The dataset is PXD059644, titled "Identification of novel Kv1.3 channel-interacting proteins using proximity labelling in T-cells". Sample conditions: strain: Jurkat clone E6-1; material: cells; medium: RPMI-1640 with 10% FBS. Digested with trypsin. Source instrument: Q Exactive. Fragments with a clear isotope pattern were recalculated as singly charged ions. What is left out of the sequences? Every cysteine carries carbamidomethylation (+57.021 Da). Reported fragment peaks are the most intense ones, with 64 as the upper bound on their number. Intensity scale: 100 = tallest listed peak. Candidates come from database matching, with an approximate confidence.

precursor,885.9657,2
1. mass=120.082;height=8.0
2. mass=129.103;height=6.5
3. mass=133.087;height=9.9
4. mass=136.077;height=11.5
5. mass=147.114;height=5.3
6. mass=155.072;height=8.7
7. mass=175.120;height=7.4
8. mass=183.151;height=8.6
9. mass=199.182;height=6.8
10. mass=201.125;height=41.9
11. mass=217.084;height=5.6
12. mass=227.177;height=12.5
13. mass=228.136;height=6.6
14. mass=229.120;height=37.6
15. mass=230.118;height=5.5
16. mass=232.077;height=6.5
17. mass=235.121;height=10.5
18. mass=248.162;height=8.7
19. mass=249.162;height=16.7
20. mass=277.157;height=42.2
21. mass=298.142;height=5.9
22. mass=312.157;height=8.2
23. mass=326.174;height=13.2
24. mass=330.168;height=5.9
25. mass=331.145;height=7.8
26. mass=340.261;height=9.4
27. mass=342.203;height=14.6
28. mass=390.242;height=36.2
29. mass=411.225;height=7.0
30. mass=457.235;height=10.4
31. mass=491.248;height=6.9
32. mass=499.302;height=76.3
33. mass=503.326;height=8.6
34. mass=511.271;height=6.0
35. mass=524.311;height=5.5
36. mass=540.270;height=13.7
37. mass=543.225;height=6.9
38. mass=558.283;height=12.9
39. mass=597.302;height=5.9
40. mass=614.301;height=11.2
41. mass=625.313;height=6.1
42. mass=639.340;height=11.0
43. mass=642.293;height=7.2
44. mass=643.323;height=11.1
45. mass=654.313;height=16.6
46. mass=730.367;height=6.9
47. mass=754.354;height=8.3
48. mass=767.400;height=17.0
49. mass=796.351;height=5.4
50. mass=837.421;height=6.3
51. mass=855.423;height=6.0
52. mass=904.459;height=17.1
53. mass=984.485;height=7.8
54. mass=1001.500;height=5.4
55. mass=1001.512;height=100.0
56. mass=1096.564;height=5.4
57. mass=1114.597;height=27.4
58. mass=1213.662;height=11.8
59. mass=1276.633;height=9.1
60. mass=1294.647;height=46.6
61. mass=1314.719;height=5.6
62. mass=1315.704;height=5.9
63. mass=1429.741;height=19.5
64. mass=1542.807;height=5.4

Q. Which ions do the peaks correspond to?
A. 129.103 [y1-H2O] | 136.077 [immonium Y] | 147.114 [y1] | 201.125 [a2] | 229.120 [b2] | 248.162 [y2] | 312.157 [int(LDT-H2O)] | 330.168 [int(LDT)] | 342.203 [b3] | 457.235 [b4] | 491.248 [y4] | 511.271 [int(PHLY)] | 540.270 [b5-H2O] | 558.283 [b5] | 625.313 [int(PHLYN)] | 639.340 [b6-H2O] | 654.313 [y5] | 754.354 [int(PHLYNE)] | 767.400 [y6] | 904.459 [y7] | 984.485 [y8-NH3] | 1001.500 [y8] | 1114.597 [y9] | 1213.662 [y10] | 1314.719 [y11] | 1429.741 [y12] | 1542.807 [y13]

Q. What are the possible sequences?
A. DLLDTVLPHLYNETK
Assignment confidence: 99%
Other possibilities: -

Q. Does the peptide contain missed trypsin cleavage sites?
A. None were missed.